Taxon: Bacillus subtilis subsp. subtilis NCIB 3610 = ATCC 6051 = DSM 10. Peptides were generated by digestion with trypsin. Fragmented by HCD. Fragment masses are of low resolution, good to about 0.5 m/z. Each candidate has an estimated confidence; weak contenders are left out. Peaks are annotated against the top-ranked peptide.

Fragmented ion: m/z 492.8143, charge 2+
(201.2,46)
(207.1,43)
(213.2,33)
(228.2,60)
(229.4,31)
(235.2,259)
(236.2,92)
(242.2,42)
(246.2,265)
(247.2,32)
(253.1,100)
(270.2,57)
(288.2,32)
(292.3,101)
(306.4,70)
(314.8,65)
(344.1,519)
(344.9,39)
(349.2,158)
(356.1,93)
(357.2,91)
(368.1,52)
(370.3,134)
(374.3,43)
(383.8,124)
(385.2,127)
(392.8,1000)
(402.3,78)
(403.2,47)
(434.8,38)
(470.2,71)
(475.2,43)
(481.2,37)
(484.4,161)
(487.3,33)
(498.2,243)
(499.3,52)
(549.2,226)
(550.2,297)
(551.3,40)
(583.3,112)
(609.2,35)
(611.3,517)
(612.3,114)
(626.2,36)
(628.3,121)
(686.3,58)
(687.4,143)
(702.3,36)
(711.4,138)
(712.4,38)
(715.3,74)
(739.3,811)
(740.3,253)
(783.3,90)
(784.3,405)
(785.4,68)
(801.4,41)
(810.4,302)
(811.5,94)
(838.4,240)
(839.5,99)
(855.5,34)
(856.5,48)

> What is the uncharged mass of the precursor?
First m/z − 1.00728, then × 2: 983.614 Da.

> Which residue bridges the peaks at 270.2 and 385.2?
The spacing of 115.0 matches aspartate (D), whose residue mass is 115.0.

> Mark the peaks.
228.2 y2-H2O; 242.2 a2; 246.2 y2; 253.1 b2-NH3; 270.2 b2; 356.1 y3-H2O; 368.1 b3-NH3; 370.3 b6(2+); 374.3 y3; 385.2 b3; 481.2 b4-NH3; 487.3 y4; 498.2 b4; 499.3 b4 13C; 583.3 y5-NH3 or a5; 611.3 b5; 612.3 b5 13C; 711.4 a6; 715.3 y6; 739.3 b6; 740.3 b6 13C; 838.4 b7; 839.5 b7 13C

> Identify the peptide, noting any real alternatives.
{"LRDILQVK": 0.99}

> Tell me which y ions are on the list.
y2, y3, y4 and y6.

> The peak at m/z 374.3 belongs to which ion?
mz=374.3; ion=y3; description=the last 3 residues (QVK), charge 1+

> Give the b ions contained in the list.
b2, b3, b4, b5, b6 and b7.

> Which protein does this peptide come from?
N-acetyl-S-hydroxy-L-cysteine reductase (cmoI, O34639), residues 43 to 50.